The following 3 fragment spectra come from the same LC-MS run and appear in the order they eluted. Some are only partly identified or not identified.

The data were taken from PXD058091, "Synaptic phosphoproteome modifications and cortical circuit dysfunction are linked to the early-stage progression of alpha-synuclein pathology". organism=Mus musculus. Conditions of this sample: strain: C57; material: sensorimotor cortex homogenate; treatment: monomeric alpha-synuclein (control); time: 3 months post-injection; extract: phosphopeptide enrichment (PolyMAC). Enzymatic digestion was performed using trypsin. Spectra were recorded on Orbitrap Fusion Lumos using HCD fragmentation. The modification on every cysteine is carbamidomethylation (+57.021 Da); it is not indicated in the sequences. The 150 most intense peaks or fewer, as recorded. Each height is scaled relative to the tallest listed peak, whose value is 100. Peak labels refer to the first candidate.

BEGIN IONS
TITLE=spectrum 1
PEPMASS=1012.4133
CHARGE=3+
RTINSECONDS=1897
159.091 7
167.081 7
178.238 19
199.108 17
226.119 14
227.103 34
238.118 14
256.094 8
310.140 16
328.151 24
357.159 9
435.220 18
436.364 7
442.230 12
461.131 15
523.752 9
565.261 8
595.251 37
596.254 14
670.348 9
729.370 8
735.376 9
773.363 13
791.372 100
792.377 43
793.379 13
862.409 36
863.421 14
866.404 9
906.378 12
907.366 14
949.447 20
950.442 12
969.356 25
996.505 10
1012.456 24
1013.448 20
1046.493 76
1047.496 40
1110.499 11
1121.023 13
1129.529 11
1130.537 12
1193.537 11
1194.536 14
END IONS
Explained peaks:
  435.220 y5
  595.251 y6 +C
  791.372 y8 +PV
  862.409 y9 +A
  949.447 y10 +S
  1046.493 y11 +P
  523.752 y11(2+)
  773.363 y8-18
  1129.529 y12-18
  256.094 b3-98
  199.108 int TP
  227.103 int EP
  310.140 int PET-18
  328.151 int PET
  357.159 int PVC
  442.230 int PSEK
  596.254 y6 isotope
  792.377 y8 isotope
  793.379 y8 2nd isotope
  950.442 y10 isotope
  1047.496 y11 isotope
  1130.537 y12-18 isotope
Likeliest peptide: GS(ph)EPETPSEKVEGS(ph)N(deam)GAATPSAPVCGSGSK - doubtful, 20% / GSEPET(ph)PSEKVEGSNGAAT(ph)PSAPVCGSGSK with an M+1 precursor - doubtful, 20% / GSEPETPS(ph)EKVEGSNGAAT(ph)PSAPVCGSGSK with an M+1 precursor - doubtful, 5%
Observed mass: 3034.218 Da

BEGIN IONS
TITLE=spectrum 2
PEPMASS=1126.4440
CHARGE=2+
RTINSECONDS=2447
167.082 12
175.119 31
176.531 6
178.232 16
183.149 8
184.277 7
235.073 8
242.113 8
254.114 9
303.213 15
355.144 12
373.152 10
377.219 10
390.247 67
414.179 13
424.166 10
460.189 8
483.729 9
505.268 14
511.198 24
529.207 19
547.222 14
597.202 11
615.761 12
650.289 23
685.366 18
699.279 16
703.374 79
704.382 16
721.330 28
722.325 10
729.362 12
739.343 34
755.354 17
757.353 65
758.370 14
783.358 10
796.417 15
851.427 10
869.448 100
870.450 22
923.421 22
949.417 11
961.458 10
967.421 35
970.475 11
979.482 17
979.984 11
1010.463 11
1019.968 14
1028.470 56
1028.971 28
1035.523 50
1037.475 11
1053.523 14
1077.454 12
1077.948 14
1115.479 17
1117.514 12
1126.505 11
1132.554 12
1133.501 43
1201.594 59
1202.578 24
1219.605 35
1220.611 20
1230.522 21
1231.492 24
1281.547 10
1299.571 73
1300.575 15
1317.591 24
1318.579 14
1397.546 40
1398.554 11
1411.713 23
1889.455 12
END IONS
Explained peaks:
  175.119 y1 +R
  303.213 y2 +K
  390.247 y3 +S
  505.268 y4 +D
  703.374 y6 +PT
  967.421 y8 +PS(ph)
  1231.492 y10 +PS(ph)
  373.152 b4
  460.189 b5 +S
  547.222 b6 +S
  757.353 b8 +PI
  685.366 y6-18
  869.448 y8-98
  949.417 y8-18
  1133.501 y10-98
  1397.546 y12-98
  699.279 y12-98(2+)
  355.144 b4-18
  529.207 b6-18
  739.343 b8-18
  923.421 b10-98
  729.362 a8
  1077.454 prec-98(2+)
  242.113 int GPS
  704.382 y6 isotope
  870.450 y8-98 isotope
  1077.948 prec-98(2+) isotope
  1398.554 y12-98 isotope
Likeliest peptide: MGPSSSPIPS(ph)PS(ph)PS(ph)PTDSKR - confident, 98%
Calculated mass: 2250.8670 Da
Mass error: +2.8 ppm
Organism: Mus musculus
Observed mass: 2250.873 Da
Order not fixed by the main ion series: M1-S4, P7-I8, P9-S10, P11-S12, P13-S14, P15-T16

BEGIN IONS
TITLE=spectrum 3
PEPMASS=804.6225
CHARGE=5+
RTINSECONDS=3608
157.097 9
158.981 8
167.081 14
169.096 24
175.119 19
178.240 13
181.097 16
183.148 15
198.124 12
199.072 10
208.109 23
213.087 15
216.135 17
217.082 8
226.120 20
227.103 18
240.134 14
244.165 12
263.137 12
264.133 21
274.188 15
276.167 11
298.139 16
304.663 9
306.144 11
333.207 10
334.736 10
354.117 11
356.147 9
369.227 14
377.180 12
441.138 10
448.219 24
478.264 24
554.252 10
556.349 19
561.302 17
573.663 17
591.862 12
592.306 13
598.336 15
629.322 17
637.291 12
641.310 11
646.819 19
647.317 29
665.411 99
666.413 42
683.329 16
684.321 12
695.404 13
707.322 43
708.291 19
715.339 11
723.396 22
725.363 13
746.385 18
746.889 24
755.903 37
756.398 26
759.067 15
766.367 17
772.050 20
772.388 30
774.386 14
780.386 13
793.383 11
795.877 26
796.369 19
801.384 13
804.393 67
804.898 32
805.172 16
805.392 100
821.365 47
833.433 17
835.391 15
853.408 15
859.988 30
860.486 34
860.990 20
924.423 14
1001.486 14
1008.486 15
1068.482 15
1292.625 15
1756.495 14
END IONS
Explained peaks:
  175.119 y1 +R
  369.227 y3 +PP
  665.411 y6 +PAK
  333.207 y6(2+)
  591.862 y11(2+)
  859.988 y17(2+)
  573.663 y17(3+)
  226.120 b2 +QP
  276.167 y5-17(2+)
  208.109 b2-18
  306.144 b3-17
  377.180 b4-17
  448.219 b5-17
  561.302 b6-17
  198.124 a2
  240.134 int PAA
  666.413 y6 isotope
  860.486 y17(2+) isotope
  860.990 y17(2+) 2nd isotope
Likeliest peptide: QPPAALIKPASS(ph)PPSQSAS(ph)PVKPPSPGTPALHVPAKPPR with an M+1 precursor - doubtful, 25% / QPPAALIKPAS(ph)S(ph)PPSQSASPVKPPSPGTPALHVPAKPPR with an M+1 precursor - doubtful, 5% / QPPAALIKPASS(ph)PPSQS(ph)ASPVKPPSPGTPALHVPAKPPR with an M+1 precursor - doubtful, 5% / QPPAALIKPASS(ph)PPS(ph)QSASPVKPPSPGTPALHVPAKPPR with an M+1 precursor - doubtful, 5%
The peaks do not settle the modification site.
Observed mass: 4018.076 Da (M+1 peak)